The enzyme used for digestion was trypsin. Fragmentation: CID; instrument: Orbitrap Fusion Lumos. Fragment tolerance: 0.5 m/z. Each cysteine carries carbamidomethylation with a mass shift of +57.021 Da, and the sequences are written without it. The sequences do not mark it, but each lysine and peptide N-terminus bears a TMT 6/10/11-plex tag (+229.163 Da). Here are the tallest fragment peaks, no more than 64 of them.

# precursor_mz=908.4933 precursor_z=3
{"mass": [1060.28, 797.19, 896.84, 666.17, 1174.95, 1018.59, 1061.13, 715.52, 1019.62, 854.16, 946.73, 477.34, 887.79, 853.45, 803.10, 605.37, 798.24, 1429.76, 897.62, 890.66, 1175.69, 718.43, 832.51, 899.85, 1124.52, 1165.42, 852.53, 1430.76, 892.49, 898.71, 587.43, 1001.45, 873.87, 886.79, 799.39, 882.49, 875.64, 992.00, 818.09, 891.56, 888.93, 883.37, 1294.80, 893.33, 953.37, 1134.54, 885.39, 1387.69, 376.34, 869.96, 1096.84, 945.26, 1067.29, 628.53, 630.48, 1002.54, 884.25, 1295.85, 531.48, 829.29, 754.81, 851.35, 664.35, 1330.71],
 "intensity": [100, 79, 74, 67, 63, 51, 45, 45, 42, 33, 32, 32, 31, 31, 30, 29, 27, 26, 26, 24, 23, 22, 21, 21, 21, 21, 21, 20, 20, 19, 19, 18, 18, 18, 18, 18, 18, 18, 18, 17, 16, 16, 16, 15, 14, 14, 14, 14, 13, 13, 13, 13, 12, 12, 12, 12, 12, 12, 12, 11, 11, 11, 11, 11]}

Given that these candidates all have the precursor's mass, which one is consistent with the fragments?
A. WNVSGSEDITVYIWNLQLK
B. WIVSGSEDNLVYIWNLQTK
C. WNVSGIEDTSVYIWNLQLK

The answer is B.

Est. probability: 0.99
Fragment annotation: 376.34: y1; 477.34: y2; 605.37: y3; 718.43: y4; 832.51: y5; 1018.59: y6; 1294.80: y8; 628.53: b3; 1330.71: b10; 666.17: b10²⁺; 1429.76: b11; 797.19: b12²⁺; 853.45: b13²⁺; 946.73: b14²⁺; 1060.28: b16²⁺; 1174.95: b18²⁺; 715.52: b11²⁺ or b4; 1019.62: y6 13C; 1295.85: y8 13C; 1430.76: b11 13C